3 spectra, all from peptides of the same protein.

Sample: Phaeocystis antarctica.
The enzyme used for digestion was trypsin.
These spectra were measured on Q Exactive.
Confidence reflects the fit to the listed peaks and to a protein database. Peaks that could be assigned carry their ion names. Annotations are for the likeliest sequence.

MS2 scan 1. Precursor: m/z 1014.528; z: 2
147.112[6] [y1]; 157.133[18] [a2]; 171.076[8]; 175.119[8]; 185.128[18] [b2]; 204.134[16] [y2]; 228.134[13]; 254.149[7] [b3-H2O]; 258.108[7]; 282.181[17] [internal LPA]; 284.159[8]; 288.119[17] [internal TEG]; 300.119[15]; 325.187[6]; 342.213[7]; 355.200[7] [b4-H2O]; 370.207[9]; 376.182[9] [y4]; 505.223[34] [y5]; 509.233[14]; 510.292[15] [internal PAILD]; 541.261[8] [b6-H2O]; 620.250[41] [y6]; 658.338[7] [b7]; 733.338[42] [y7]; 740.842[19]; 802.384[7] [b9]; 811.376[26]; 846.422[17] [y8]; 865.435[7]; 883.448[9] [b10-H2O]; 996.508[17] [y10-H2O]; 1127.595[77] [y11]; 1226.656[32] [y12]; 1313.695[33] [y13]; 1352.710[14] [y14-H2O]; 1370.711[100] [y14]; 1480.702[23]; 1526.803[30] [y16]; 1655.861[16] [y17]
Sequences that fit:
1. ALSTEGVGSVLPAILDEGDGK | 0.99

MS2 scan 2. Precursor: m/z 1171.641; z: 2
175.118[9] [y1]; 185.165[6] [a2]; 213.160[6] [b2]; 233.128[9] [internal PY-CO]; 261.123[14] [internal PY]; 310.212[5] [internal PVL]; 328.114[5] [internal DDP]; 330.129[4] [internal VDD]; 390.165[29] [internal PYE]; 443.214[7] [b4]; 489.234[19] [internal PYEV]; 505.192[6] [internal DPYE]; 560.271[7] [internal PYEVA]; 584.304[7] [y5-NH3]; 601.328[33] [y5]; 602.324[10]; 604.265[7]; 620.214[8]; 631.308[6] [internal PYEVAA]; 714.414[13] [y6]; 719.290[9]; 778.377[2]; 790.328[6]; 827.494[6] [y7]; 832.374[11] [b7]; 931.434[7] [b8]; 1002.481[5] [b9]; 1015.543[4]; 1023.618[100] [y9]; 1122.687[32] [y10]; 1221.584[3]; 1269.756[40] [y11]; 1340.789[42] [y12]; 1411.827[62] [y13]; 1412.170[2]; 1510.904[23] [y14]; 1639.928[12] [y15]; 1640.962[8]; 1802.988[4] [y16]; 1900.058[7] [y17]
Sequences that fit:
1. LVDDPYEVAAFVPVLLPSLER | 0.99

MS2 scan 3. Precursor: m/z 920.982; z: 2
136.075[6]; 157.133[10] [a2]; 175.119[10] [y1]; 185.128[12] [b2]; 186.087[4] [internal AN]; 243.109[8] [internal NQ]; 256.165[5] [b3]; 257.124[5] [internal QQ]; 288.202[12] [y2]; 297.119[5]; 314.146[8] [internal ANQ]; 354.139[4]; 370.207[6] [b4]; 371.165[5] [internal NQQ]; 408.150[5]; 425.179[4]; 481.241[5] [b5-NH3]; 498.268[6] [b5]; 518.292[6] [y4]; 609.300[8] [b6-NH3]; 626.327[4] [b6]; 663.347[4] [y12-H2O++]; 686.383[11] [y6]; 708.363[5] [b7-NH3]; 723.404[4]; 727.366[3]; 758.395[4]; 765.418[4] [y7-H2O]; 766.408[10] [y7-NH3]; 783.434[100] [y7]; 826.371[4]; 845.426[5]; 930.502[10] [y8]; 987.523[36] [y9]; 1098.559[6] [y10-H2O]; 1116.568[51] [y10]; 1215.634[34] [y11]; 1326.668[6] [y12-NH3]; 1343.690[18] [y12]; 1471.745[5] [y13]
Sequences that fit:
1. AIANQQVEGFPPATELR | 0.99

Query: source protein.
ABC transporter domain-containing protein (PANT1444_LOCUS2853, A0A7S0E382).

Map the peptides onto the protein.
ALSTEGVGSVLPAILDEGDGK (127-147), LVDDPYEVAAFVPVLLPSLER (281-301), AIANQQVEGFPPATELR (473-489).

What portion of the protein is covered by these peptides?
The peptides include 59 of the 1064 residues of the protein (6%).